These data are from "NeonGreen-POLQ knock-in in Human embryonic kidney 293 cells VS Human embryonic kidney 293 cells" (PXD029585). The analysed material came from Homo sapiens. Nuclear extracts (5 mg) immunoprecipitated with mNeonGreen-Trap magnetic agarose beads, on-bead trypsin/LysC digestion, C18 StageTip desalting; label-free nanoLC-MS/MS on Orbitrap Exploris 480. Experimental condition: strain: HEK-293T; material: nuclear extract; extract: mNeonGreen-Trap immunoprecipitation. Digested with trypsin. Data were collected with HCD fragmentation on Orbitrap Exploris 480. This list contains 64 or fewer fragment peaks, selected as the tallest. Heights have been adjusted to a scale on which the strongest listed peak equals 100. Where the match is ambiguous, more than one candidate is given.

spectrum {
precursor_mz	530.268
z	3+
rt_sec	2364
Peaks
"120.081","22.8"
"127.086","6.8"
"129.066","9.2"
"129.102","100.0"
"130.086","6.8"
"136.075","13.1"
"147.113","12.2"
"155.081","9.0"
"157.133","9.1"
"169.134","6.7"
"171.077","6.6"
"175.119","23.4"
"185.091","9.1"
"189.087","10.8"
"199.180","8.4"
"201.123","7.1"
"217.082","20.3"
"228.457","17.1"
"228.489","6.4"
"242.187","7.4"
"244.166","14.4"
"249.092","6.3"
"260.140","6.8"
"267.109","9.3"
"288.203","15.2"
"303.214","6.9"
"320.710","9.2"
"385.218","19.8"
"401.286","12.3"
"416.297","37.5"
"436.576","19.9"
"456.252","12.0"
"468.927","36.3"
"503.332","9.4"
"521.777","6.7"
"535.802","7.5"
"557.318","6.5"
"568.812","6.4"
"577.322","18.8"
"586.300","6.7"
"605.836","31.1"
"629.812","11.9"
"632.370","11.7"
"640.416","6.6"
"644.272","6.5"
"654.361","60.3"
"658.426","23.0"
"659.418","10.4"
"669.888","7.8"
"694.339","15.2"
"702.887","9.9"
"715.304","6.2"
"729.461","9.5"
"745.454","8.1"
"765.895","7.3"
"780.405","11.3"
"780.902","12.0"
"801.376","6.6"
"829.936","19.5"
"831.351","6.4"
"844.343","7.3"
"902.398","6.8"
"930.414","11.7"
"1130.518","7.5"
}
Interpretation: HETEFAELEVKTR (prob. 0.90)
Molecular formula: C69H109N19O24; Monoisotopic mass: 1587.7893 Da; Matched intensity: 12%; Protein's organism: Homo sapiens; Measured neutral mass: 1587.782 Da; Order taken from the database: H1-E2, T3-F5, V10-T12
Fragment assignments: 120.081: immonium F | 175.119: y(1) | 267.109: b(2) | 503.332: y(4) | 632.370: y(5) | 644.272: b(5) | 715.304: b(6) | 745.454: y(6) | 844.343: b(7)